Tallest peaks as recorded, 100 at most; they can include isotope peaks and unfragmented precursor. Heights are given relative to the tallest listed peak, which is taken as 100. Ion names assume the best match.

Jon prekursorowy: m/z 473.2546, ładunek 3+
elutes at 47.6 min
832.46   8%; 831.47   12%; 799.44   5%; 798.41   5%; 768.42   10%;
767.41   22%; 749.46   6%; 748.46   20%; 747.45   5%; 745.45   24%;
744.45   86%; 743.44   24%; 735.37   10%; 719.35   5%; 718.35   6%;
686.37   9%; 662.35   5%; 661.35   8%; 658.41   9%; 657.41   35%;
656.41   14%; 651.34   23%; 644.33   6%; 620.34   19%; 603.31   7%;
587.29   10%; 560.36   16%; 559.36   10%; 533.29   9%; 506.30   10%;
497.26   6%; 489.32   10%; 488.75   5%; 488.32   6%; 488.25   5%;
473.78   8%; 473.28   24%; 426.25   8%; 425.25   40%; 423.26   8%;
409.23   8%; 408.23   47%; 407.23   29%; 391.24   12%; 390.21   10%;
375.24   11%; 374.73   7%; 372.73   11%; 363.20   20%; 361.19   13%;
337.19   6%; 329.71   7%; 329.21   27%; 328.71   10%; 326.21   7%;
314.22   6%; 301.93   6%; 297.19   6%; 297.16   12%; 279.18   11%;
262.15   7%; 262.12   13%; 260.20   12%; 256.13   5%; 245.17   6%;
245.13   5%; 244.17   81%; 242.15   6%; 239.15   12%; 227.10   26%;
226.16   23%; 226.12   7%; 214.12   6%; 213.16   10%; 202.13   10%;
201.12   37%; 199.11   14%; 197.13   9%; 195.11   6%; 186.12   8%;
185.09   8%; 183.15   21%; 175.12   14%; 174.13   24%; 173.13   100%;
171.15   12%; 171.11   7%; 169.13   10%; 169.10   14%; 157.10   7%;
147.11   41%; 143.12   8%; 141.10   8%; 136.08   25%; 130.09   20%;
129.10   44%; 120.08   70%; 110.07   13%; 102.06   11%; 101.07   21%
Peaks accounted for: [(147.11, "y1 +K"), (244.17, "y2 +P"), (407.23, "y3 +Y"), (506.30, "y4 +V"), (620.34, "y5 +N"), (767.41, "y6 +F"), (497.26, "y8++ +PE"), (226.16, "b2 +KP"), (297.19, "b3 +A"), (425.25, "b4 +Q"), (651.34, "b6 +PE"), (798.41, "b7 +F"), (129.10, "y1-H2O"), (130.09, "y1-NH3"), (603.31, "y5-NH3"), (488.25, "y8-H2O++"), (488.75, "y8-NH3++"), (279.18, "b3-H2O"), (408.23, "b4-NH3"), (297.16, "PAQ internal"), (361.19, "FNV internal"), (101.07, "imm Q"), (102.06, "imm E"), (120.08, "imm F"), (136.08, "imm Y"), (245.17, "y2 13C"), (409.23, "b4-NH3 13C"), (426.25, "b4 13C"), (768.42, "y6 13C")]
Plausible peptides:
1. KPAQPEFNVYPK [99%]
PTMs: none; Calculated mass: 1416.7402 Da; Cleavages seen: 9 of 11; Protein match: PML-RARA-regulated adapter molecule 1 (PRAM1, Q96QH2); Position in protein: 215-226; Species: Homo sapiens; Precursor neutral mass: 1416.742 Da; Stretches of unproven order: K1-P2, P5-E6
Probably mixed in: TVSPALISR (2+, m/z 472.28): y1 175.12, b2 201.12, y2 262.15, y3 375.24, y4 488.32, y5 559.36, y6 656.41, y7 743.44

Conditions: Source species: Homo sapiens. Proteins were cut into peptides with trypsin. MS/MS fragmentation: HCD.